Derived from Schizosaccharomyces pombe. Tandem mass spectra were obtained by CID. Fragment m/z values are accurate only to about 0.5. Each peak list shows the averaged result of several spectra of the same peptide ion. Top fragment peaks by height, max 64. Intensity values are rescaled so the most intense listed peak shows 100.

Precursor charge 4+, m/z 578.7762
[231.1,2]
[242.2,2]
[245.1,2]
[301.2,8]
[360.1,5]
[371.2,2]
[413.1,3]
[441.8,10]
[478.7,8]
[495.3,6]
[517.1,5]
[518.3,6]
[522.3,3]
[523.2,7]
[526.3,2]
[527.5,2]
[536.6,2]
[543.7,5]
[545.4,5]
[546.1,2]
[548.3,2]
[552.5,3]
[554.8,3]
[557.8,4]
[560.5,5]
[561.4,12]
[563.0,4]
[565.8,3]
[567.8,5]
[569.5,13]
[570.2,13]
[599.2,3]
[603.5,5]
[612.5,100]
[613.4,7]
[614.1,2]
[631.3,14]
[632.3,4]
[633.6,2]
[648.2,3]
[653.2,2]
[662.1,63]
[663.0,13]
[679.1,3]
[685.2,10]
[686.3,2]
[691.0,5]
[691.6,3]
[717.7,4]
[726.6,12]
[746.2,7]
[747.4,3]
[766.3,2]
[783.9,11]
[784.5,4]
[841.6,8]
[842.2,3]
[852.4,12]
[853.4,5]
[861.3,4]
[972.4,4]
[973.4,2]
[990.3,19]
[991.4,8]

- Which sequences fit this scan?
  LQEFLDDEVAYHPEENVHK, firm, 99%

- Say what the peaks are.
  y10²⁺ (612.5) | y11²⁺ or b11²⁺ (662.1) | b8 (990.3) | b5 (631.3) | y14³⁺ (561.4) | y12²⁺ (726.6) | y7 (852.4) | y13²⁺ (783.9) | y11³⁺ (441.8) | b8 isotope (991.4) | y14²⁺ (841.6) | y12-H2O³⁺ (478.7) | b6 (746.2) | b4 (518.3) | y7 isotope (853.4) | b7 (861.3) | b5 isotope (632.3) | b2 (242.2) | b3 (371.2)

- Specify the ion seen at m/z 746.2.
  mz=746.2; ion=b6; description=the first 6 residues (LQEFLD), charge 1+

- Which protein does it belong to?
  Protein arginine N-methyltransferase skb1 (skb1, P78963), residues 50 to 68.

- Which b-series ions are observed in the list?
  b2, b3, b4, b5, b6, b7 and b8.

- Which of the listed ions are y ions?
  y7, y10, y11, y12, y13 and y14.